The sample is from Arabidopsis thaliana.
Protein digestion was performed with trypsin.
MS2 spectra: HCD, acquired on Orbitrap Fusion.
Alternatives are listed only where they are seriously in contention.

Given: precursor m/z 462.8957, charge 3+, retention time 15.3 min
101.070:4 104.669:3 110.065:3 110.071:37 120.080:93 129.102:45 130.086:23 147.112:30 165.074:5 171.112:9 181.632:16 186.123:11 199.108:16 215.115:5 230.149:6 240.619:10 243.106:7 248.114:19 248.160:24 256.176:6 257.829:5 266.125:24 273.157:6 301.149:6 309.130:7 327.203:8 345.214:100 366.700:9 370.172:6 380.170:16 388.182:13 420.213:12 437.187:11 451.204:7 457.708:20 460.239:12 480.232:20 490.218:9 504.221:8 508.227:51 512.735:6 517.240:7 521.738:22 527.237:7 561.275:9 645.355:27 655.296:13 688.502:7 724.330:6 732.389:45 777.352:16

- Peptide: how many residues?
  15 amino acid residues.

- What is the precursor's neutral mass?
  1385.665 Da, i.e. (m/z − 1.00728) × 3.

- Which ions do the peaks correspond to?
  - 147.112: y1
- 248.160: y2
- 345.214: y3
- 460.239: y4
- 645.355: y6
- 732.389: y7
- 366.700: y7^2
- 561.275: y12^2
- 420.213: y13^3
- 266.125: b3
- 380.170: b5
- 437.187: b6
- 508.227: b7
- 655.296: b8
- 521.738: b12^2
- 129.102: y1-H2O
- 130.086: y1-NH3
- 230.149: y2-H2O
- 327.203: y3-H2O
- 248.114: b3-H2O
- 490.218: b7-H2O
- 512.735: b12-H2O^2
- 101.070: a2
- 480.232: a7
- 171.112: internal PT-CO
- 186.123: internal GK
- 199.108: internal PT
- 243.106: internal GGGA
- 273.157: internal SGK
- 301.149: internal GKD
- 309.130: internal HGGG
- 388.182: internal SGKD
- 110.071: imm H
- 120.080: imm F

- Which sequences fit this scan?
  #1 GAHGGGAFSGKDPTK (0.99)